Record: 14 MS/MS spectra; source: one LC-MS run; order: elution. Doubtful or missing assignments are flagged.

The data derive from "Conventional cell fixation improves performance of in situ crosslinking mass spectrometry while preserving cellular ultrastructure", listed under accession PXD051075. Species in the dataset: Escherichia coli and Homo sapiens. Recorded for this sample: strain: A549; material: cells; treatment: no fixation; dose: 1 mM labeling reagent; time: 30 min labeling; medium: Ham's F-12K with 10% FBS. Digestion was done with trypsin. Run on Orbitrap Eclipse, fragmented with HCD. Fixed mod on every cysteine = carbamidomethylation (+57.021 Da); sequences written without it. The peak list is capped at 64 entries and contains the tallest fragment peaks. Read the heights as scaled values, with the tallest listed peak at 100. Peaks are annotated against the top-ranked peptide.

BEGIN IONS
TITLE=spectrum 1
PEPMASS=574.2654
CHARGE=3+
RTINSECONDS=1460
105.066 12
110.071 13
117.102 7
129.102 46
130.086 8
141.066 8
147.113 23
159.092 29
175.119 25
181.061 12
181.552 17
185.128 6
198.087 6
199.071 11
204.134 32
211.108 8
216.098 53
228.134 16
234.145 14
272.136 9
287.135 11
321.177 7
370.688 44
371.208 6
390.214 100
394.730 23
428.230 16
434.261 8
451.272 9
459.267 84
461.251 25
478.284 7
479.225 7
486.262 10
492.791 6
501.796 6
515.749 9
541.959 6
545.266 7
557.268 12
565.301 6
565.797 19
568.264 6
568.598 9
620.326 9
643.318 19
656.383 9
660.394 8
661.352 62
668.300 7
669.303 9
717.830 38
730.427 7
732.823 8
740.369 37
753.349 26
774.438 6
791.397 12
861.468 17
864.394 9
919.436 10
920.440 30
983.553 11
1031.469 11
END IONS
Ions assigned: [(129.102, "y1-H2O"), (130.086, "y1-NH3"), (147.113, "y1"), (198.087, "b2-H2O"), (199.071, "b2-NH3"), (216.098, "b2"), (234.145, "y2"), (287.135, "b3"), (321.177, "y3"), (434.261, "y4"), (568.264, "prec-H2O³⁺"), (568.598, "prec-H2O³⁺ M+1"), (620.326, "y6"), (669.303, "y12²⁺"), (717.830, "y13²⁺"), (753.349, "y14²⁺"), (864.394, "y8")]
Peptide matches: {"SQAPCANKDEADLSSK": 0.99}

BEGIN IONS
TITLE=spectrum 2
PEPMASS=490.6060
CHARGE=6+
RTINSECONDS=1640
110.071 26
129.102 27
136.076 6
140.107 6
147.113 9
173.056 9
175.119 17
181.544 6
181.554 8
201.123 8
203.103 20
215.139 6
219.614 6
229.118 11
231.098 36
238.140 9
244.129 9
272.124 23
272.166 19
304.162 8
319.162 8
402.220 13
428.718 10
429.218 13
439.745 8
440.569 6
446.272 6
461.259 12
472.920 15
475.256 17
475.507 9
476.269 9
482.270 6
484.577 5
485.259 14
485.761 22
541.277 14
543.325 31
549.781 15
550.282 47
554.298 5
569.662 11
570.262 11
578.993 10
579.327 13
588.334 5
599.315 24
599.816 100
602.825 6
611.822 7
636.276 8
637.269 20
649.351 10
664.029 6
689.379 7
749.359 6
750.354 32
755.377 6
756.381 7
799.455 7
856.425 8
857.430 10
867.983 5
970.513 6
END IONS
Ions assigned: [(110.071, "Imm-H"), (175.119, "y1"), (219.614, "b4²⁺"), (272.166, "y5²⁺"), (319.162, "b6²⁺"), (402.220, "y12³⁺"), (439.745, "y8²⁺"), (446.272, "y4"), (543.325, "y5"), (554.298, "y11²⁺"), (578.993, "b16³⁺"), (579.327, "b16³⁺ M+1"), (602.825, "y12²⁺"), (664.029, "y19³⁺"), (755.377, "y15-NH3²⁺"), (799.455, "b15²⁺"), (867.983, "b16²⁺")]
Peptide matches: {"RGHSAQIAKPIRPGQHPAASPTHPSAIR": 0.90}

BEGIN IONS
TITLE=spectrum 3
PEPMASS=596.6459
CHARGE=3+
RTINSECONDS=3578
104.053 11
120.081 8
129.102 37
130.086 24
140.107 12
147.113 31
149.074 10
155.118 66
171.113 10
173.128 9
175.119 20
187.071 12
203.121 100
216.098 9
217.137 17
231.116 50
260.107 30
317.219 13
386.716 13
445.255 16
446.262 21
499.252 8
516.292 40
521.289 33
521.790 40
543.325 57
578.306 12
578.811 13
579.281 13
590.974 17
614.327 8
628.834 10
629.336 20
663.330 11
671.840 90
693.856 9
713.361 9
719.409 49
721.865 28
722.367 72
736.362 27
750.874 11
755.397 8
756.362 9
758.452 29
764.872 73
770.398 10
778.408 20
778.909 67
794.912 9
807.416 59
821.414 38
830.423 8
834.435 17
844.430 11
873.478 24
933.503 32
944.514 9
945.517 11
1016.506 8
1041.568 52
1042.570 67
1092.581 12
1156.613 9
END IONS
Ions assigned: [(104.053, "Imm-M"), (129.102, "y1-H2O"), (130.086, "y1-NH3"), (147.113, "y1"), (317.219, "y3"), (386.716, "b6²⁺"), (446.262, "y4"), (590.974, "prec-NH3³⁺"), (614.327, "b10²⁺"), (663.330, "b11-NH3²⁺"), (671.840, "b11²⁺"), (736.362, "b12²⁺"), (755.397, "b6-NH3"), (756.362, "b13-NH3²⁺"), (764.872, "b13²⁺"), (807.416, "y14-H2O²⁺"), (821.414, "b14²⁺"), (1016.506, "y9")]
Peptide matches: {"RSCLVRPLMNDEGLK": 0.90}
Likely interfering peptide: VMLGETNPADSKPGTIR, charge 3, m/z 595.98; its peaks: y1 175.119, b2 231.116, y5 543.325, y7 758.452, y8 873.478, y9 944.514, y10 1041.568

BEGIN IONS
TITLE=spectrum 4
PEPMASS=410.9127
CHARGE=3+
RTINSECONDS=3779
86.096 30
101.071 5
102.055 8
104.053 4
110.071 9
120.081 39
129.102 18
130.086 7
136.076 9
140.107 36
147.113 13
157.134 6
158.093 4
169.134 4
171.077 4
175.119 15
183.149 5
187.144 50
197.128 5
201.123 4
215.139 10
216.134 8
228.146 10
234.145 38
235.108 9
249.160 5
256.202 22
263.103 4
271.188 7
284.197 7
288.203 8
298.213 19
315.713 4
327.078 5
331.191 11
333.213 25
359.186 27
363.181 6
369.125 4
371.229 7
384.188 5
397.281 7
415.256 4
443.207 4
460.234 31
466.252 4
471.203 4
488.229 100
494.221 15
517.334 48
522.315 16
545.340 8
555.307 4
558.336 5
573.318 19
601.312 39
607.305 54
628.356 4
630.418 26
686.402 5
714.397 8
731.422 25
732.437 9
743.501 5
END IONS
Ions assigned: [(86.096, "Imm-L/I"), (102.055, "a1"), (104.053, "Imm-M"), (129.102, "y1-H2O"), (130.086, "y1-NH3"), (147.113, "y1"), (315.713, "y5²⁺"), (359.186, "internal MAR"), (371.229, "y3-H2O"), (460.234, "a4"), (471.203, "b4-NH3"), (488.229, "b4"), (517.334, "y4"), (573.318, "a5"), (601.312, "b5"), (630.418, "y5"), (686.402, "a6"), (714.397, "b6"), (743.501, "y6")]
Peptide matches: {"EMARILKELK": 0.90}

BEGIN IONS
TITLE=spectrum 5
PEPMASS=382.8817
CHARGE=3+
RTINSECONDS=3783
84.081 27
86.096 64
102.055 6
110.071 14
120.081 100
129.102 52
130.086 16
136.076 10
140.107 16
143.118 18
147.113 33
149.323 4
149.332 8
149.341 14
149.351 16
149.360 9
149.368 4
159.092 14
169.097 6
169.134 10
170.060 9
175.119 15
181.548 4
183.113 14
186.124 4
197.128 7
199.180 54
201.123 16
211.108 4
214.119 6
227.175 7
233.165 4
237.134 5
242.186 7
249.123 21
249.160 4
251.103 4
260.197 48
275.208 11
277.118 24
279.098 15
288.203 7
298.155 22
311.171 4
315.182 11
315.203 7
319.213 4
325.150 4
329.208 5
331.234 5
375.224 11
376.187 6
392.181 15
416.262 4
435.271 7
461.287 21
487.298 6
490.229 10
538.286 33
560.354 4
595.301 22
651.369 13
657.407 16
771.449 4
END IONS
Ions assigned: [(84.081, "Imm-K-NH3"), (102.055, "Imm-E"), (120.081, "Imm-F"), (129.102, "y1-H2O"), (130.086, "y1-NH3"), (147.113, "y1"), (159.092, "Imm-W"), (249.123, "a2"), (275.208, "y2"), (277.118, "b2"), (311.171, "internal VNP"), (329.208, "y5²⁺"), (376.187, "b3"), (461.287, "y3"), (490.229, "b4"), (560.354, "y4"), (657.407, "y5"), (771.449, "y6")]
Peptide matches: {"FEVNPVWKK": 0.99}

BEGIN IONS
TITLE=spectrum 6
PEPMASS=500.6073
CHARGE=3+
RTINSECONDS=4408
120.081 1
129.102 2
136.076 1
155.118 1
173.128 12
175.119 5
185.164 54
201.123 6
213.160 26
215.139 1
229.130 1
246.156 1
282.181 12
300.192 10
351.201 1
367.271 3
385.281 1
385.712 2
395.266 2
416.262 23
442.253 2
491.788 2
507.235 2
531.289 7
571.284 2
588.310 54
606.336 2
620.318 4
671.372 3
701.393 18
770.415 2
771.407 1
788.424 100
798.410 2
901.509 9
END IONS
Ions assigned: [(175.119, "y1"), (185.164, "a2"), (213.160, "b2")]
Peptide matches: {"VLELENELQKER": 0.60, "something else": 0.40}
Likely interfering peptide: VLSIGDGIAR, charge 2, m/z 500.79; its peaks: y2 246.156, b3 300.192, y4 416.262, y5 531.289, y6 588.310, y7 701.393, y8 788.424, y9 901.509

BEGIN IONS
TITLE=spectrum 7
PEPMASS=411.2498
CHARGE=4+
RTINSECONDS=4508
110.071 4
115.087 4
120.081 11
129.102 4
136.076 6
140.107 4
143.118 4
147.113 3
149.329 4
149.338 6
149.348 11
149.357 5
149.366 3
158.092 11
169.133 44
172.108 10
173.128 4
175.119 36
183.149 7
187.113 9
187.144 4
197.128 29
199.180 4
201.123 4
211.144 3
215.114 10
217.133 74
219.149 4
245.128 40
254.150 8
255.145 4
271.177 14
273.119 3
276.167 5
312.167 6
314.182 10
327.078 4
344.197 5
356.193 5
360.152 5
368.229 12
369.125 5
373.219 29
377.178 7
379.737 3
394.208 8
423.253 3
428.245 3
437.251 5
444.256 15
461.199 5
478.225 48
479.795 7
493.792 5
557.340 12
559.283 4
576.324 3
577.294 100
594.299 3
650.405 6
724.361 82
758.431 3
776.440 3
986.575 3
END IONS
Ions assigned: [(136.076, "Imm-Y"), (158.092, "y1-NH3"), (175.119, "y1"), (187.113, "y3²⁺"), (276.167, "y2"), (356.193, "y3-NH3"), (373.219, "y3"), (428.245, "b7-H2O²⁺"), (437.251, "b7²⁺"), (444.256, "y4"), (493.792, "b8²⁺"), (557.340, "y5"), (576.324, "b4"), (986.575, "b8")]
Peptide matches: {"RKQYPISLVLAPTR": 0.99}

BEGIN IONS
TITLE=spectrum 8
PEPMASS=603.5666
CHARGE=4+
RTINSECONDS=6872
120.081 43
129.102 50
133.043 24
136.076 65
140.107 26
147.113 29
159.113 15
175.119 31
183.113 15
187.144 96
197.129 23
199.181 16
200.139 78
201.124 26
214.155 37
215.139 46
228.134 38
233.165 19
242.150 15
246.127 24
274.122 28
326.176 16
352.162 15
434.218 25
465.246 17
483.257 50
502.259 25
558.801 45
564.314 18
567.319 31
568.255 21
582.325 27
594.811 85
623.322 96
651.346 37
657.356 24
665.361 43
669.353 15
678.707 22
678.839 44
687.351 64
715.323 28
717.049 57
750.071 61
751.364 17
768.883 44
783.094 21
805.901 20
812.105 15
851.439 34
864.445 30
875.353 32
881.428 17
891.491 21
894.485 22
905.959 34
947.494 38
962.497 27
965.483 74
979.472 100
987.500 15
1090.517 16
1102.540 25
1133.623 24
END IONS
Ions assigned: [(133.043, "Imm-C(cam)"), (175.119, "y1"), (187.144, "a2"), (197.129, "b2-H2O"), (215.139, "b2"), (434.218, "y4"), (805.901, "y15²⁺"), (905.959, "y17²⁺"), (962.497, "y18²⁺"), (1090.517, "y10")]
Peptide matches: {"TLLCLSLTGPHKLEEGEVAMGR": 0.90}

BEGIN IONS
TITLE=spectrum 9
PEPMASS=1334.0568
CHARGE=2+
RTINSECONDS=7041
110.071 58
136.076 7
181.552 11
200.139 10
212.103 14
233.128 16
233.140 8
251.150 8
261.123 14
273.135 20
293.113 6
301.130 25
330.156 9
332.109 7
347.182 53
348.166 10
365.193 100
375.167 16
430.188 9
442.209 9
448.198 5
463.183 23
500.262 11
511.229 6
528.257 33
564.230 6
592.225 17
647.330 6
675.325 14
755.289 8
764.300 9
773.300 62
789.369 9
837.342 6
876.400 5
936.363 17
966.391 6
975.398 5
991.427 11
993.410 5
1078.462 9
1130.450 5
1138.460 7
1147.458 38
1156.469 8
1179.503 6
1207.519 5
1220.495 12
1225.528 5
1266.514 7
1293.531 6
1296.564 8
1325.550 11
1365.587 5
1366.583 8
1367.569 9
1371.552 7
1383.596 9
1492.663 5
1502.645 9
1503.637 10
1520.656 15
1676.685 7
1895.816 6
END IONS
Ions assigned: [(110.071, "Imm-H"), (136.076, "Imm-Y"), (200.139, "a2"), (212.103, "internal PN"), (233.128, "internal YP-CO"), (251.150, "internal LH"), (261.123, "internal YP"), (273.135, "internal HY-CO"), (293.113, "y2-H2O"), (301.130, "internal HY"), (332.109, "internal SDE"), (347.182, "b3-H2O"), (348.166, "b3-NH3"), (365.193, "b3"), (375.167, "internal PNY"), (448.198, "internal HYF"), (463.183, "internal PYSD"), (500.262, "a4"), (511.229, "b4-NH3"), (528.257, "b4"), (592.225, "internal PYSDE"), (647.330, "a5"), (675.325, "b5"), (755.289, "y6-H2O"), (773.300, "y6"), (789.369, "b6"), (876.400, "b7"), (936.363, "y7"), (991.427, "b8"), (1078.462, "b9"), (1147.458, "y9"), (1207.519, "b10-H2O"), (1220.495, "y20²⁺"), (1225.528, "b10"), (1266.514, "y10-H2O"), (1296.564, "b11"), (1325.550, "prec-NH3²⁺"), (1365.587, "b12-H2O"), (1366.583, "b12-NH3"), (1371.552, "y11"), (1383.596, "b12"), (1492.663, "a13"), (1502.645, "b13-H2O"), (1503.637, "b13-NH3"), (1520.656, "b13"), (1676.685, "y14")]
Peptide matches: {"NLHYFNSDSFASHPNYPYSDEY": 0.99}

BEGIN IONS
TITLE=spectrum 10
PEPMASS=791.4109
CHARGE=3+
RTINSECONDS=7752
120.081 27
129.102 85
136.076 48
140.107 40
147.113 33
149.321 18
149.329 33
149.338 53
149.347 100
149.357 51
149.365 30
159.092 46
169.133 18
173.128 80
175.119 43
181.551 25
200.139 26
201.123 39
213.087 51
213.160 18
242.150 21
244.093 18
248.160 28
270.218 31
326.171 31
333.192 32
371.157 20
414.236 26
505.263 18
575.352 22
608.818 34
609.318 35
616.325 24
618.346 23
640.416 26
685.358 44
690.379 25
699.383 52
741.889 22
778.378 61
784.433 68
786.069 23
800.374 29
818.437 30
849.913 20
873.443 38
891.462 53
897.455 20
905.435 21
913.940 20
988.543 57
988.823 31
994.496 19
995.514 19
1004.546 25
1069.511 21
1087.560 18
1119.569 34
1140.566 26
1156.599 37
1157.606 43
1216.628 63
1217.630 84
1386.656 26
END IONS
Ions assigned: [(129.102, "y1-H2O"), (147.113, "y1"), (159.092, "Imm-W"), (248.160, "y2"), (326.171, "internal PDI"), (414.236, "b4"), (505.263, "y4"), (608.818, "y10²⁺"), (609.318, "y10²⁺ M+1"), (618.346, "y5"), (699.383, "b6"), (778.378, "y6"), (873.443, "y7-H2O"), (891.462, "y7"), (1004.546, "y8"), (1119.569, "y9"), (1156.599, "b10"), (1157.606, "b10 M+1"), (1216.628, "y10"), (1217.630, "y10 M+1")]
Peptide matches: {"KGLDWVKEEAPDILCLQETK": 0.99}
Likely interfering peptide: YDQYKTPMENIGLQDSLLSR, charge 3, m/z 791.06; its peaks: y1 175.119, y5 575.352, y6 690.379, y7 818.437, y9 988.543

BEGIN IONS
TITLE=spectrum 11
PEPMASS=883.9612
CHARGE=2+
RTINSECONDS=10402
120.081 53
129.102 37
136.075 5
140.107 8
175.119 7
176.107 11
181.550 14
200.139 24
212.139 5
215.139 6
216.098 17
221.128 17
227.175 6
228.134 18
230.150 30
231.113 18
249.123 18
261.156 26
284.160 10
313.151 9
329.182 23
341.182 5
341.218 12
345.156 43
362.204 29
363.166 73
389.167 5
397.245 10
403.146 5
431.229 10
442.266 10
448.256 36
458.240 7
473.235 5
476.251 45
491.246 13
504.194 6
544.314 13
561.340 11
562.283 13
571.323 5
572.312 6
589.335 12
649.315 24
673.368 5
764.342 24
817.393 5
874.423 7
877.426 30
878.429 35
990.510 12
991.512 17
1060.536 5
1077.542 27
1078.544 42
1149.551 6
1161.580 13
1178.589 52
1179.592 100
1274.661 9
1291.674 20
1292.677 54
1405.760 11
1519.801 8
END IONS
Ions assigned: [(120.081, "Imm-F"), (200.139, "internal NL-CO"), (212.139, "internal TK-H2O"), (215.139, "internal LT"), (216.098, "internal TN"), (221.128, "a2"), (227.175, "internal LL"), (228.134, "internal NL"), (230.150, "internal TK"), (231.113, "b2-H2O"), (249.123, "b2"), (261.156, "y2"), (329.182, "internal TNL"), (341.218, "internal NLL"), (345.156, "b3-H2O"), (362.204, "y3"), (363.166, "b3"), (389.167, "internal SAET"), (403.146, "internal DSAE"), (442.266, "internal TNLL"), (448.256, "a4"), (458.240, "b4-H2O"), (473.235, "y4-H2O"), (476.251, "b4"), (491.246, "y4"), (561.340, "a5"), (562.283, "y5"), (571.323, "b5-H2O"), (572.312, "b5-NH3"), (589.335, "b5"), (649.315, "y6"), (764.342, "y7"), (877.426, "y8"), (990.510, "y9"), (1077.542, "y10"), (1178.589, "y11"), (1291.674, "y12")]
Peptide matches: {"FTNLLTSILDSAETKN": 0.99}

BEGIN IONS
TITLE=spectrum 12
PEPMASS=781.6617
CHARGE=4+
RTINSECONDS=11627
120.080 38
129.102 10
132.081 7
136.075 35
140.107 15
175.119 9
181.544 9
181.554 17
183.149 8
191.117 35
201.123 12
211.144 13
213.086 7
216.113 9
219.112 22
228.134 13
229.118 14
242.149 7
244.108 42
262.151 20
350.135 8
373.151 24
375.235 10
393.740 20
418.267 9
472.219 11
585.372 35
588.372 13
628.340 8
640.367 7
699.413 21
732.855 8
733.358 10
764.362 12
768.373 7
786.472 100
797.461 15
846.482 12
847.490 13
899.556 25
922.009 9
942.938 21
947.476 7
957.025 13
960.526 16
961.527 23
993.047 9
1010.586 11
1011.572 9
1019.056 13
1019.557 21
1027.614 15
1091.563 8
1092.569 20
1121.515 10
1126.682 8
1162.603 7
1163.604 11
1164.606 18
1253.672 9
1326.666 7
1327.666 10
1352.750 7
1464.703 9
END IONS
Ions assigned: [(120.080, "Imm-F"), (129.102, "y1-H2O"), (136.075, "Imm-Y"), (191.117, "a2"), (201.123, "y4-NH3²⁺"), (219.112, "b2"), (350.135, "internal FSD"), (393.740, "y8²⁺"), (418.267, "y4"), (588.372, "y6"), (764.362, "b7"), (768.373, "b14²⁺"), (786.472, "y8"), (899.556, "y9"), (942.938, "b17²⁺"), (1010.586, "y10-NH3"), (1027.614, "y10"), (1126.682, "y11")]
Peptide matches: {"AFSDPFVEAEKSNLAYDIVQLPTGLTGIK": 0.90}
Likely interfering peptide: GWEVVESDLYAMNFNPIISR, charge 3, m/z 780.72; its peaks: y1 175.119, b2 244.108, y2 262.151, b3 373.151, y3 375.235, b4 472.219, y5 585.372, y6 699.413, y7 846.482, y8 960.526, y9 1091.563, y10 1162.603

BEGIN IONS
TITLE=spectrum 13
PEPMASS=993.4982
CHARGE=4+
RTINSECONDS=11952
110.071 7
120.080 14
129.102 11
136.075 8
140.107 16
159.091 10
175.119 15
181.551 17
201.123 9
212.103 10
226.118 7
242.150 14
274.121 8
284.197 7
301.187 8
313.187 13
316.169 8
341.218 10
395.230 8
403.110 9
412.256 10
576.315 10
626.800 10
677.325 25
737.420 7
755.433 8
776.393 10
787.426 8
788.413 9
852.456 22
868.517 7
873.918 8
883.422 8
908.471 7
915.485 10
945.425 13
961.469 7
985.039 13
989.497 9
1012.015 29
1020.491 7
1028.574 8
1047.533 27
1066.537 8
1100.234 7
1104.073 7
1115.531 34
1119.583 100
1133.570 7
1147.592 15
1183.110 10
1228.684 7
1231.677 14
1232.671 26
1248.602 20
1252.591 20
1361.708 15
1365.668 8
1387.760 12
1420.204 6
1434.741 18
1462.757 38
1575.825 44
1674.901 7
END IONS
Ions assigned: [(110.071, "Imm-H"), (120.080, "Imm-F"), (159.091, "Imm-W"), (175.119, "y1"), (201.123, "b2"), (212.103, "internal NP"), (242.150, "internal LAG"), (274.121, "internal LC"), (576.315, "internal PLHID"), (626.800, "y11²⁺"), (788.413, "y14²⁺"), (852.456, "y15²⁺"), (873.918, "b16-H2O²⁺"), (908.471, "y25³⁺"), (945.425, "y8"), (1012.015, "y18²⁺"), (1020.491, "b9"), (1047.533, "y19²⁺"), (1100.234, "y30³⁺"), (1104.073, "y20²⁺"), (1115.531, "y10"), (1133.570, "b10"), (1147.592, "y21²⁺"), (1183.110, "y22²⁺"), (1248.602, "b11"), (1252.591, "y11"), (1365.668, "y12"), (1420.204, "b26-NH3²⁺")]
Peptide matches: {"LSGDWNPLHIDPNFASLAGFDKPILHGLCTFGFSAR": 0.99}
Likely interfering peptide: LLGALCLQRPPVVSKPLTPLQEEMASLLQQIEIER, charge 4, m/z 993.30; its peaks: b3 284.197, y6 787.426, y7 915.485, y8 1028.574, y10 1228.684

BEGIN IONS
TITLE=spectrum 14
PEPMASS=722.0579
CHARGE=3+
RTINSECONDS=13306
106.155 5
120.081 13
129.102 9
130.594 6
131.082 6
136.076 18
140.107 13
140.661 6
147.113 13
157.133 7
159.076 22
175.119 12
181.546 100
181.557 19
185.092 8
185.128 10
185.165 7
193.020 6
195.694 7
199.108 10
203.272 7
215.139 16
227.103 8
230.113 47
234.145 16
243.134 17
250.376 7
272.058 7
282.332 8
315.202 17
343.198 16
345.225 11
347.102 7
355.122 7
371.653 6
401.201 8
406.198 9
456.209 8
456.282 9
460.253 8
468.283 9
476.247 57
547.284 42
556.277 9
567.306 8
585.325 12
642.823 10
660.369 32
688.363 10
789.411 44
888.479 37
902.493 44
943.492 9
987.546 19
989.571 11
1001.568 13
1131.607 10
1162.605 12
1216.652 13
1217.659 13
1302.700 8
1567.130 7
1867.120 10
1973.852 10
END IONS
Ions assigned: [(120.081, "Imm-F"), (129.102, "y1-H2O"), (131.082, "y2²⁺"), (147.113, "y1"), (230.113, "y4-NH3²⁺"), (476.247, "b4"), (547.284, "y5"), (888.479, "y16²⁺")]
Peptide matches: {"FIQSNNLKAHILTHANTNK": 0.90}